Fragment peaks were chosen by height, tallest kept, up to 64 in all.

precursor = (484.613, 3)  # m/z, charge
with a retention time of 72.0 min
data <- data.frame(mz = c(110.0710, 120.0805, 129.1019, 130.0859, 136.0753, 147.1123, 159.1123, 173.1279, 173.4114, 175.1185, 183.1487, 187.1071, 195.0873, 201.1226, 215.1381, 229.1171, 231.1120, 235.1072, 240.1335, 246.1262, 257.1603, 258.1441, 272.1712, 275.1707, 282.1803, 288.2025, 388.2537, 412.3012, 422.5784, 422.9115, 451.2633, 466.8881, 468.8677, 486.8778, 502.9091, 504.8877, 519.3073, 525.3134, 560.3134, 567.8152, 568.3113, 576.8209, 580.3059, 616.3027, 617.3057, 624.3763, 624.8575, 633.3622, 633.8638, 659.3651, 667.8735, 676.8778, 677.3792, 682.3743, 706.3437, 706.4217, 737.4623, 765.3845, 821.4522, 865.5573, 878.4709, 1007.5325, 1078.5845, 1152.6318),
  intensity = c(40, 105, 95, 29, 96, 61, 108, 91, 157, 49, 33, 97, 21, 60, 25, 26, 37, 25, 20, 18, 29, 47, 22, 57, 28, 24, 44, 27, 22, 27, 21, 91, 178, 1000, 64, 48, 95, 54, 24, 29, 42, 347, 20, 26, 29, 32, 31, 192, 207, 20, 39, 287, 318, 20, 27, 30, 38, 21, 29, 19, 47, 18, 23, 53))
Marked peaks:
| m/z | ion |
|---|---|
| 147.1123 | y1 +K |
| 275.1707 | y2 +Q |
| 388.2537 | y3 +I |
| 525.3134 | y4 +H |
| 624.3763 | y5 +V |
| 737.4623 | y6 +L |
| 865.5573 | y7 +K |
| 519.3073 | y9++ +GD |
| 1152.6318 | y10 +D |
| 576.8209 | y10++ |
| 633.3622 | y11++ +L |
| 422.5784 | y11+++ |
| 676.8778 | y12++ +S |
| 187.1071 | b2 +VS |
| 129.1019 | y1-H2O |
| 130.0859 | y1-NH3 |
| 257.1603 | y2-H2O |
| 258.1441 | y2-NH3 |
| 567.8152 | y10-H2O++ |
| 568.3113 | y10-NH3++ |
| 667.8735 | y12-H2O++ |
| 282.1803 | b3-H2O |
| 159.1123 | a2 |
| 110.0710 | imm. H |
| 422.9115 | y11+++ isotope |
| 633.8638 | y11++ isotope |
| 677.3792 | y12++ isotope |
Possible peptides: {"VSLDGDKLVHIQK": "very strong, 99%"}
Mods: none
Formula: C64H110N18O20
Calculated monoisotopic mass: 1450.8144 Da
Matched intensity: 48%
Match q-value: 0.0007
Source protein: Fatty acid-binding protein, brain (FABP7, O15540)
Specificity: one end was not made by the enzyme
Order not fixed by the main ion series: G5-D6

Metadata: Source organism: Homo sapiens. The proteins were cleaved with trypsin. Instrument = Orbitrap Fusion; fragmentation = HCD.